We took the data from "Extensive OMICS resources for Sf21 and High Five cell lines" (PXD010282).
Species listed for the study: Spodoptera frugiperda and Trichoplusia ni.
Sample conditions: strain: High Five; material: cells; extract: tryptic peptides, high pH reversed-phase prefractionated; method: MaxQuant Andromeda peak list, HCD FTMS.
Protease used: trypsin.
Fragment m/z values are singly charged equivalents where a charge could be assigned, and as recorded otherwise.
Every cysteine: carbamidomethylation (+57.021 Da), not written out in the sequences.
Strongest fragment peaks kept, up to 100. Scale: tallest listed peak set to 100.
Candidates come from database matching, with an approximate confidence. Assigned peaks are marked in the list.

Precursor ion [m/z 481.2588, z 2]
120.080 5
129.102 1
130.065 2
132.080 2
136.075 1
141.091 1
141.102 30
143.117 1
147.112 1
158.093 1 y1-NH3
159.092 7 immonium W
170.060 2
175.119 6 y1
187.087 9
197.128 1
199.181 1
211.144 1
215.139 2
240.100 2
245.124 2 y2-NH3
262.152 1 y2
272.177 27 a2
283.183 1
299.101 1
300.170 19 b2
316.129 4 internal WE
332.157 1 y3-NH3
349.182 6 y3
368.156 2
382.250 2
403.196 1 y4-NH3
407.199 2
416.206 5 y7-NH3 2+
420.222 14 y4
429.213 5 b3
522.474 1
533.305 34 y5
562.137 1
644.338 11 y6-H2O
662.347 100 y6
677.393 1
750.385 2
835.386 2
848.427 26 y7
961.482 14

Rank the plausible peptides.
LWELASSR, probability 99%

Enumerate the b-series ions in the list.
b2 and b3.

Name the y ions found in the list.
y1, y2, y3, y4, y5, y6 and y7.

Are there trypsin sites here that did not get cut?
None present.

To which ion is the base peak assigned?
It is y6 at m/z 662.347: the last 6 residues (ELASSR), charge 1+.